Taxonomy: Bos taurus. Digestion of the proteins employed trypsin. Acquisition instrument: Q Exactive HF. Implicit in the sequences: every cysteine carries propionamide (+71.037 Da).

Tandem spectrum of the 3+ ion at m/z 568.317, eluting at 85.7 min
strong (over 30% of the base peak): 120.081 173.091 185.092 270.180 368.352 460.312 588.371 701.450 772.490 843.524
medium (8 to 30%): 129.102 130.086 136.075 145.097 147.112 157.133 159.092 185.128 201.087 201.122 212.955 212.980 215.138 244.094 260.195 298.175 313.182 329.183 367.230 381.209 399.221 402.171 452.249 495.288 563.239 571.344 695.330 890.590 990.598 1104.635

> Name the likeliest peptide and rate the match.
* [Acetyl]-AALTAENFAALQSLLK - 99%

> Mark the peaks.
147.112 y1 +K, 260.195 y2 +L, 460.312 y4 +SL, 588.371 y5 +Q, 701.450 y6 +L, 772.490 y7 +A, 843.524 y8 +A, 990.598 y9 +F, 1104.635 y10 +N, 185.092 b2 +[Acetyl]-AA, 298.175 b3 +L, 399.221 b4 +T, 129.102 y1-H2O, 130.086 y1-NH3, 571.344 y5-NH3, 381.209 b4-H2O, 452.249 b5-H2O, 695.330 b7-H2O, 270.180 a3, 145.097 internal TA-CO, 157.133 internal AL-CO, 173.091 internal TA, 185.128 internal AL, 201.087 internal AE, 201.122 internal SL, 215.138 internal LT, 244.094 internal EN, 329.183 internal LQS, 120.081 F immonium

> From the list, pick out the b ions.
b2, b3 and b4.

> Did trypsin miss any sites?
No missed sites.

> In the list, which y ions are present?
y1, y2, y4, y5, y6, y7, y8, y9 and y10.